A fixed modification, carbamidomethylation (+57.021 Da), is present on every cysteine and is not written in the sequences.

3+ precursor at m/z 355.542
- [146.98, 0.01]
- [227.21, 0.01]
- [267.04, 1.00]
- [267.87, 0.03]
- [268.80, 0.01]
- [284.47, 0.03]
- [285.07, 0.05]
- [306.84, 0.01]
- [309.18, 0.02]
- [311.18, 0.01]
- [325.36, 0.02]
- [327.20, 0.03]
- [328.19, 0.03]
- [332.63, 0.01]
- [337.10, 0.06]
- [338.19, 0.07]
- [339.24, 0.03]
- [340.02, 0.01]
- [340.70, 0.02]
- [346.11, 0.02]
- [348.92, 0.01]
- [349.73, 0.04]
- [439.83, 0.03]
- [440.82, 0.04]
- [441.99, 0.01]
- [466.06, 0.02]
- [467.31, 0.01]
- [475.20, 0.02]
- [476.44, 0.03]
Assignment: no confident match
Measured neutral mass: 1063.604 Da

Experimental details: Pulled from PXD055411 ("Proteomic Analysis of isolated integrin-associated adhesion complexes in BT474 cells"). organism=Homo sapiens. Isolated adhesion complexes digested to peptides; nanoACQUITY UPLC with 0.1% formic acid/acetonitrile gradient, LTQ-Orbitrap XL, Orbitrap MS at 30,000 resolution, top-12 ion trap MS/MS, dynamic exclusion. MS2 resolution: low (0.5 m/z tolerance).